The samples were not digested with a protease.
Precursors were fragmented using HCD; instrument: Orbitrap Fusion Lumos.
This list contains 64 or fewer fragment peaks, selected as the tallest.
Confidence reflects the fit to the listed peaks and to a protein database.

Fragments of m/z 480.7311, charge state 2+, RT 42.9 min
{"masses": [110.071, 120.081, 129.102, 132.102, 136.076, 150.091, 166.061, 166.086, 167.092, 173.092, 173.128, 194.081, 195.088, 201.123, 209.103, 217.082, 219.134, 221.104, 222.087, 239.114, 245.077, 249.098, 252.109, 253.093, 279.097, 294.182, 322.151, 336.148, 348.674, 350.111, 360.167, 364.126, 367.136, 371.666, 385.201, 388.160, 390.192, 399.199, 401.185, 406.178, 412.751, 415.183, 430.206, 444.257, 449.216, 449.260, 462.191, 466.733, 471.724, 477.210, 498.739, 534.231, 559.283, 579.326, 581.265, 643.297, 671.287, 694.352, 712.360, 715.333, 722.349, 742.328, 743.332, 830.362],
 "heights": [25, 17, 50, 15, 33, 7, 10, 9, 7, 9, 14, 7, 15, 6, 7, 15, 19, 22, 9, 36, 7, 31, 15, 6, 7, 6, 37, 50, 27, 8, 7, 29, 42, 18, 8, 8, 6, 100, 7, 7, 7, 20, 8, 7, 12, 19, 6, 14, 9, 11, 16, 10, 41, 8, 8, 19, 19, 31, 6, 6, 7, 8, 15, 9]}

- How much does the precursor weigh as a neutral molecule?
  By the relation M = (m/z − 1.00728) × 2, M is 959.448 Da.

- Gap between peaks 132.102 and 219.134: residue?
  The two peaks differ by 87.032; this matches serine (S), residue mass 87.032.

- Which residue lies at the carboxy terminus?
  L/I (leucine or isoleucine).

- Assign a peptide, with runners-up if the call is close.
  (pyro)-QHDLGHASI
Assignment confidence: 0.99

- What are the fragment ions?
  [(110.071, "Imm-H"), (132.102, "y1+"), (201.123, "y2-H2O+"), (219.134, "y2+"), (221.104, "a2+"), (249.098, "b2+"), (336.148, "b6++"), (364.126, "b3+"), (371.666, "b7++"), (406.178, "b8-H2O++"), (415.183, "b8++"), (449.216, "a4+"), (471.724, "prec-H2O++"), (477.210, "b4+"), (534.231, "b5+"), (579.326, "y6-H2O+"), (643.297, "a6+"), (671.287, "b6+"), (694.352, "y7-H2O+"), (712.360, "y7+"), (742.328, "b7+")]

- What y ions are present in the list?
  y1, y2 and y7.